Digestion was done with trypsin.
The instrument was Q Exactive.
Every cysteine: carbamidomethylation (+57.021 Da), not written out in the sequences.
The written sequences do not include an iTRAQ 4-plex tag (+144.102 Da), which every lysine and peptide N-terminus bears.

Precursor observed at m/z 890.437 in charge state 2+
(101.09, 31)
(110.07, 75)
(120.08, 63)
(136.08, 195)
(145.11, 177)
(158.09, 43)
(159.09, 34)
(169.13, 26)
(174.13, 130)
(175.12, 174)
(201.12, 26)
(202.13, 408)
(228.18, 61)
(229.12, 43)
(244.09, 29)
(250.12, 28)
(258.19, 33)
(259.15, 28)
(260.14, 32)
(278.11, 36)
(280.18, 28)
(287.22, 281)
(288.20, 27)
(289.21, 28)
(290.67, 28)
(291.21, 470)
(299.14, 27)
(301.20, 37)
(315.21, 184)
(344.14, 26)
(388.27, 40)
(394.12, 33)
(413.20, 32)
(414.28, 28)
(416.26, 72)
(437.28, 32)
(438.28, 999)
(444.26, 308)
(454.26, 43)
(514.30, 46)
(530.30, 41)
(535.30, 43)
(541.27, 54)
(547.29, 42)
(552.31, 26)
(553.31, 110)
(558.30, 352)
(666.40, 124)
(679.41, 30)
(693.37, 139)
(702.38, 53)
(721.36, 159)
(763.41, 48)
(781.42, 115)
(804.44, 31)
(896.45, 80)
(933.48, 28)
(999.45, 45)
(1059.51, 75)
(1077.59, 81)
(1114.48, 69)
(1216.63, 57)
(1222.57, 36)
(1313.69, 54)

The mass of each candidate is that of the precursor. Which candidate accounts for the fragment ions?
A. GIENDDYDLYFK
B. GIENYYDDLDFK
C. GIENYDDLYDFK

Answer B: GIENYYDDLDFK. Series b and y, matched ions: 7 for A, 15 for B and 10 for C.

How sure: confident
Peak labels: 120.08 -> Imm-F; 136.08 -> Imm-Y; 145.11 -> intact tag; 174.13 -> a1; 201.12 -> internal DL-CO; 202.13 -> b1; 229.12 -> internal DL; 244.09 -> internal EN; 250.12 -> internal NY-CO; 278.11 -> internal NY; 287.22 -> a2; 291.21 -> y1; 315.21 -> b2; 344.14 -> internal DDL; 394.12 -> internal YDD; 416.26 -> a3; 438.28 -> y2; 444.26 -> b3; 530.30 -> a4; 535.30 -> y3-H2O; 541.27 -> b4-NH3; 553.31 -> y3; 558.30 -> b4; 666.40 -> y4; 693.37 -> a5; 721.36 -> b5; 763.41 -> y5-H2O; 781.42 -> y5; 896.45 -> y6; 999.45 -> b7; 1059.51 -> y7; 1114.48 -> b8; 1222.57 -> y8